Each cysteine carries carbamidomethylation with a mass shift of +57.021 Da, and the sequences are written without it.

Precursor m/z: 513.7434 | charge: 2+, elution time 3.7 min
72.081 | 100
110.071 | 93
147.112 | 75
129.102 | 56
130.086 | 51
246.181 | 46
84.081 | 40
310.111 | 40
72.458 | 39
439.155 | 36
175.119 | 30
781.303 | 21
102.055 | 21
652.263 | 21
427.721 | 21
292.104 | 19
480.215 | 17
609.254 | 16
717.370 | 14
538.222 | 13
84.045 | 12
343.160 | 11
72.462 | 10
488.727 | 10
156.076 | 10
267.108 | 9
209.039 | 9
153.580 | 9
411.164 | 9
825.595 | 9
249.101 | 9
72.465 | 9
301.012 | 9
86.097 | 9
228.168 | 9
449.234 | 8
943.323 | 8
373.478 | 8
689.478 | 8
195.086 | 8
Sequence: GDHEVNEVK
Reliability: confident
Mods: none
Elemental formula: C42H67N13O17
Calculated mass: 1025.4778 Da
Precursor error: -5.4 ppm
Species: Nitrospira moscoviensis
Neutral mass: 1025.472 Da
Stretches of unproven order: G1-D2
Explained peaks: 147.11 (y1 +K) | 246.18 (y2 +V) | 717.37 (y6) | 427.72 (y7++ +H) | 310.11 (b3 +GDH) | 439.16 (b4 +E) | 538.22 (b5 +V) | 652.26 (b6 +N) | 781.30 (b7 +E) | 129.10 (y1-H2O) | 130.09 (y1-NH3) | 228.17 (y2-H2O) | 292.10 (b3-H2O) | 267.11 (HE internal) | 343.16 (EVN internal) | 480.22 (HEVN internal) | 72.08 (V immonium) | 84.05 (E-H2O immonium) | 84.08 (K-NH3 immonium) | 102.06 (E immonium) | 110.07 (H immonium)

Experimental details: The sample was prepared from Nitrospira moscoviensis. Recorded for this sample: run type: fraction series; strain: M-1; genome: NZ_CP011801.1; material: cells; medium: NOB mineral salts medium with nitrite; setting: membrane bioreactor, steady state; extract: soluble protein fraction, high pH reversed-phase fractionated; fraction: high pH fraction 8. Digested with trypsin. Acquired on Q Exactive.